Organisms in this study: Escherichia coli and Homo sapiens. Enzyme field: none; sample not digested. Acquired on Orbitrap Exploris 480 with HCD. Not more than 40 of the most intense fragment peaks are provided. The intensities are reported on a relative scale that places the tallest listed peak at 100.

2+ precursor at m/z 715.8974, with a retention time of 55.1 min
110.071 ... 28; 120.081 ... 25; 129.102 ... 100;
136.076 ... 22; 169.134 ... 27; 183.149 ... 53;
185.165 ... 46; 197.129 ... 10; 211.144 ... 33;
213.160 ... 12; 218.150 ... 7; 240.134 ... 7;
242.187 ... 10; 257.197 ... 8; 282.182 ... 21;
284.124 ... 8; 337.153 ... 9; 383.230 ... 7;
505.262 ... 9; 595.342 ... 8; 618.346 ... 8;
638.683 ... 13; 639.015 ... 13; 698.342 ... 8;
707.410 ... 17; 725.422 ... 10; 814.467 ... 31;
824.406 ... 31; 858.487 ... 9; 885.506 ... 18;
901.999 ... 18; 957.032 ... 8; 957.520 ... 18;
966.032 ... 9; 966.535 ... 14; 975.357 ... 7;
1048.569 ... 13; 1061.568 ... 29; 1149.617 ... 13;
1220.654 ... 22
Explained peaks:
y2	218.15
y5	505.26
y6	618.35
y8	814.47
y9	885.51
y10	1048.57
y11	1149.62
y12	1220.65
b2	211.14
b3	282.18
b4	383.23
a2	183.15
immonium Y	136.08
Ranked matches:
#1 PLATYAPVISAEKA - 99%
Calculated monoisotopic mass: 1429.7817 Da
Share of listed intensity explained: 34%
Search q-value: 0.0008
Measured neutral mass: 1429.780 Da
Stretches of unproven order: P1-L2, P7-V8, S10-E12, K13-A14